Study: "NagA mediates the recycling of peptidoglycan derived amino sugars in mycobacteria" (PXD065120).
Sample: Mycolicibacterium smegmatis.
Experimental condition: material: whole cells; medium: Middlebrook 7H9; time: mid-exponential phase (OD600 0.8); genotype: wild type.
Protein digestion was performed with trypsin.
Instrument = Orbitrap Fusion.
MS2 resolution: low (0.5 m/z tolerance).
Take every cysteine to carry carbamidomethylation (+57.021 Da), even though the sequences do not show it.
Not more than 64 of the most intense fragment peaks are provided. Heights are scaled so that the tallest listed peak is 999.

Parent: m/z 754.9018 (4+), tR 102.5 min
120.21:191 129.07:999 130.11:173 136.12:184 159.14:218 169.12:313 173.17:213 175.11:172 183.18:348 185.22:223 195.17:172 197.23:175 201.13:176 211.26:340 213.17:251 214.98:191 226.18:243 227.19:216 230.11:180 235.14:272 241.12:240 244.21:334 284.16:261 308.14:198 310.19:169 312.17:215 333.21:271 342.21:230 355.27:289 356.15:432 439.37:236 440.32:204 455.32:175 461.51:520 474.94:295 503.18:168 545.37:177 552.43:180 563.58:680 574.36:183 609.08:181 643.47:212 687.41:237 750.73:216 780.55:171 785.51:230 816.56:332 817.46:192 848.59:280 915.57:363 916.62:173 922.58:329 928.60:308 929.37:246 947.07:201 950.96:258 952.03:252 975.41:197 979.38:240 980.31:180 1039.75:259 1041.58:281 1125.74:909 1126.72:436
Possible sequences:
1. QEDFIGIHFFSPVDKMPLVEIIKGEK - 90%
Modified residues: none | Cleavages seen: 8 of 25 | Order not shown by the fragments: Q1-S11, P12-M16, P17-L18, G24-K26
Peak identities: {"120.21": "imm. F", "129.07": "y1-H2O", "230.11": "a2", "241.12": "b2-NH3", "333.21": "y3", "355.27": "b3-H2O", "356.15": "b3-NH3", "461.51": "y4", "503.18": "b4-NH3", "563.58": "y10++", "574.36": "y5", "687.41": "y6", "785.51": "b7-H2O", "816.56": "y7", "817.46": "y7 iso1", "848.59": "y15++", "915.57": "y8", "916.62": "y8 iso1", "922.58": "b8-H2O", "1125.74": "y10", "1126.72": "y10 iso1"}